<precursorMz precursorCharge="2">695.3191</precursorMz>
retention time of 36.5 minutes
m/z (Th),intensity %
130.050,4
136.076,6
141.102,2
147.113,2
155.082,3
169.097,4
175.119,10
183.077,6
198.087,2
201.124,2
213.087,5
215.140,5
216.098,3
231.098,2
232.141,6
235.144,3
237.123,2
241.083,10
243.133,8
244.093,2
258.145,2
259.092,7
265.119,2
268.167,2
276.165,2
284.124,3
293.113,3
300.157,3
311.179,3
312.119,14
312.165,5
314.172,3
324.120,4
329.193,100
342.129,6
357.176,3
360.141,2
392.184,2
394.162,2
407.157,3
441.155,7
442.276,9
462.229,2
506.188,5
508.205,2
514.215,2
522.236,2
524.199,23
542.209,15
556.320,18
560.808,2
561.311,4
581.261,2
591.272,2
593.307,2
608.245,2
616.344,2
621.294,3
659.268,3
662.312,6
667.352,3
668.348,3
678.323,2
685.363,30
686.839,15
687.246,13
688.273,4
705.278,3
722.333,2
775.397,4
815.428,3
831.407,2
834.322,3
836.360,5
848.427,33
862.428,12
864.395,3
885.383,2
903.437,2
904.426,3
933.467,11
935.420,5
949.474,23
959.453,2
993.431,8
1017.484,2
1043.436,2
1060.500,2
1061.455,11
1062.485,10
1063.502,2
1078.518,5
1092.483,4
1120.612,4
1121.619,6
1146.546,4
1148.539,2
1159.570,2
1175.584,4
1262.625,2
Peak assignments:
175.12,y1 +R
232.14,y2 +G
329.19,y3 +P
442.28,y4 +I
556.32,y5 +N
685.36,y6 +E
848.43,y7 +Y
949.47,y8 +T
1078.52,y9 +E
183.08,b2 +(pyro)-QA
312.12,b3 +E
542.21,b5 +ET
705.28,b6 +Y
834.32,b7 +E
312.17,y3-17
667.35,y6-18
831.41,y7-17
1060.50,y9-18
524.20,b5-18
1043.44,b9-18
155.08,a2
284.12,a3
514.22,a5
213.09,internal ET-18
231.10,internal ET
237.12,internal TY-28
241.08,internal EE-18
244.09,internal EN
259.09,internal EE
265.12,internal TY
268.17,internal IPG
293.11,internal YE
342.13,internal EET-18
357.18,internal ENI
360.14,internal EET
394.16,internal ETY
407.16,internal YEN
508.21,internal TYEN
136.08,imm(Y)
Peptide: (pyro)-QAEETYENIPGR
How sure: 99%
Chemical formula: C59H88N16O23; Theoretical neutral mass: 1388.6208 Da; Intensity explained: 61%; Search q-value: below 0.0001; From protein: Importin-5 (Ipo5, Q8BKC5); Organism: Mus musculus; Order not fixed by the main ion series: Q1-A2
Looks chimeric with: QSLEASLAETEGR, charge 2, m/z 695.85; its peaks: b2 216.10, y4 462.23, y5 591.27, y6 662.31, y7 775.40, y8 862.43, y9 933.47, y11 1175.58, y12 1262.63

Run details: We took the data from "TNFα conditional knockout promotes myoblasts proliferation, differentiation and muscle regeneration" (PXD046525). The sample analysed here came from Mus musculus. Sample details: material: primary myoblasts; genotype: floxed control (Tnf flox); time: 2 days differentiation; extract: cytoplasmic protein fraction. The protein sample was treated with trypsin for digestion. Acquisition details: instrument Orbitrap Exploris 480, fragmentation HCD.